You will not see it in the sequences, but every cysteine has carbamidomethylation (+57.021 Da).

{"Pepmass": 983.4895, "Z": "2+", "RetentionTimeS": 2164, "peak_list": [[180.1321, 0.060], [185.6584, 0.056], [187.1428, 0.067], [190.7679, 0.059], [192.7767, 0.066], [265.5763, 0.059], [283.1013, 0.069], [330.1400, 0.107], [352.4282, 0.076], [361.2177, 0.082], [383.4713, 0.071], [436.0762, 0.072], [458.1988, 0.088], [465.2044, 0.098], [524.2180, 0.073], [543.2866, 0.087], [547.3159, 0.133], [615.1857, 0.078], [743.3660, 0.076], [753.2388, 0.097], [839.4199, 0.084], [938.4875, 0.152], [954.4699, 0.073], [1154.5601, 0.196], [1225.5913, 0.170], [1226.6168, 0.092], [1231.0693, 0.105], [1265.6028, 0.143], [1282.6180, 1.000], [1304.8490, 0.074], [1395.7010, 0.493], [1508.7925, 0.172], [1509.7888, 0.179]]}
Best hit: ASNGQIIGASEVYESVSAR[Dimethyl] (prob. 0.85)
Modified residues: dimethylation on R19 | Formula: C83H136N24O31 | Calculated mass: 1964.9803 Da | Bonds covered: 10 of 18 | Protein match: DUF1508 domain-containing protein (Fjoh_4207, A5FC54) | Organism: Flavobacterium johnsoniae | Stretches of unproven order: A1-G4, S10-E11, Y13-E14, S15-V16, S17-R19
Annotated peaks: 361.2177 y3 | 547.3159 y5 | 839.4199 y7 | 938.4875 y8 | 1154.5601 y10 | 1225.5913 y11 | 1282.6180 y12 | 1395.7010 y13 | 1508.7925 y14 | 330.1400 b4 | 458.1988 b5 | 1265.6028 y12-NH3 | 1509.7888 y14 iso1

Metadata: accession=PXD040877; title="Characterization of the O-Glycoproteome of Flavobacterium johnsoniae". Taxonomy: Flavobacterium johnsoniae UW101. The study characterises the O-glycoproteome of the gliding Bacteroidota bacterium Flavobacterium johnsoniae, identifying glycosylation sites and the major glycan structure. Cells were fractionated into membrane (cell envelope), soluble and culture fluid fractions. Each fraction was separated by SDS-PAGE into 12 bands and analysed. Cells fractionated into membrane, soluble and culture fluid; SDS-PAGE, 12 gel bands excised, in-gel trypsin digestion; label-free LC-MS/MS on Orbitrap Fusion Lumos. The protein sample was treated with trypsin for digestion. MS used: Orbitrap Fusion Lumos.